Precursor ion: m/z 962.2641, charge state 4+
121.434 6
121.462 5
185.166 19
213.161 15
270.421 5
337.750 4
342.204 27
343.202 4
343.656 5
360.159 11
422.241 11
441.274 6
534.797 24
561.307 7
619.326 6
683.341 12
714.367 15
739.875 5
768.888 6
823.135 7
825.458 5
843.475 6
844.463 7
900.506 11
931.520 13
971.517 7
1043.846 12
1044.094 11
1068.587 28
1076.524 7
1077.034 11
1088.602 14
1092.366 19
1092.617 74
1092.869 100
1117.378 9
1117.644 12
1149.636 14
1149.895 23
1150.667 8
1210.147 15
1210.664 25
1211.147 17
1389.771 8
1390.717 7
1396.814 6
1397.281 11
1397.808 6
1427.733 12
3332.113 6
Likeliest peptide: GLSGKDAEHILDEIGITVNKNTIPFDPAGPNVTSGIR, low
Ions assigned: {"y8": 843.475, "y8++": 422.241, "y9": 900.506, "y10": 971.517, "y11": 1068.587, "y11++": 534.797, "y14": 1427.733, "y14++": 714.367, "b11++": 561.307, "b13++": 683.341, "b14++": 739.875, "b23++": 1210.147, "y8-H2O": 825.458, "internal-ILD": 342.204, "internal-PFD": 360.159}

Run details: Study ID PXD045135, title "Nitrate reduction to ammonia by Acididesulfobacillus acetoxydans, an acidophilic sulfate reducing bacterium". Sample source (organism): Acididesulfobacillus acetoxydans. Sample details: strain: DSM 29876; material: cells; medium: anoxic basal medium with glycerol and yeast extract; time: mid-exponential phase; treatment: sulfate as electron acceptor (20 mM sulfate). For digestion, trypsin was used. Acquisition: HCD on Orbitrap Exploris 480.